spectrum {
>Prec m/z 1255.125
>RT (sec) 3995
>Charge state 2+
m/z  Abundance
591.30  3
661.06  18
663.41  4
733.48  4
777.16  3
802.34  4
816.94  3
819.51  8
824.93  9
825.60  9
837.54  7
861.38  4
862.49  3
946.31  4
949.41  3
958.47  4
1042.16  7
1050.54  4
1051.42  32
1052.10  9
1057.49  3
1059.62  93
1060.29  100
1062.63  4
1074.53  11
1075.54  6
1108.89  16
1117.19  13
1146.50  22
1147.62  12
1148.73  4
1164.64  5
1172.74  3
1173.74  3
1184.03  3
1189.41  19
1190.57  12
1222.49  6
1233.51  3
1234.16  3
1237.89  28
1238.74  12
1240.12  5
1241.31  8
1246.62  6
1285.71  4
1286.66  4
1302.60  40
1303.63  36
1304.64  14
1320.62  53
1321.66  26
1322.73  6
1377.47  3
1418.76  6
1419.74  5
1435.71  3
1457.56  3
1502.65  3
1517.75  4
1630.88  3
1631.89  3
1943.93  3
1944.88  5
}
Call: LYDVQIENVDLQLENNYRDR
Match confidence: 90%
Close rivals: none in contention
Modified residues: none; Monoisotopic mass: 2508.2245 Da; Intensity explained: 44%; Backbone bonds with an ion: 6 of 19; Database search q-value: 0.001
Fragment matches: 661.06: y(10)++ | 824.93: y(13)++ | 861.38: b(7) | 949.41: y(7)-NH3 | 958.47: b(8)-NH3 | 1057.49: b(9)-NH3 | 1059.62: y(17)++ | 1074.53: b(9) | 1075.54: b(9) M+1 | 1117.19: y(18)++ | 1285.71: b(11)-NH3 | 1286.66: b(11)-NH3 M+1 | 1302.60: b(11) | 1303.63: b(11) M+1 | 1320.62: y(10) | 1321.66: y(10) M+1 | 1435.71: y(11) | 1517.75: y(12)-NH3 | 1630.88: y(13)-H2O

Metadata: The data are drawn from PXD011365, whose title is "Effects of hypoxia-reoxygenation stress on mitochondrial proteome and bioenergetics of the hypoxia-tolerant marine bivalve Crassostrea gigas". The sample is from Magallana gigas. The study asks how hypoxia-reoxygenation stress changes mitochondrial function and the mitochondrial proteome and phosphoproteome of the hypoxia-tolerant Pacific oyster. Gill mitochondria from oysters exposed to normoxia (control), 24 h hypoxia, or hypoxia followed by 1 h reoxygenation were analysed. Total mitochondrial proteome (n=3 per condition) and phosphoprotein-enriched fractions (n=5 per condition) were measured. Sample conditions: material: gill mitochondria. The proteins had been digested by trypsin. Fragmentation was done with CID. Fragment tolerance: 0.5 m/z.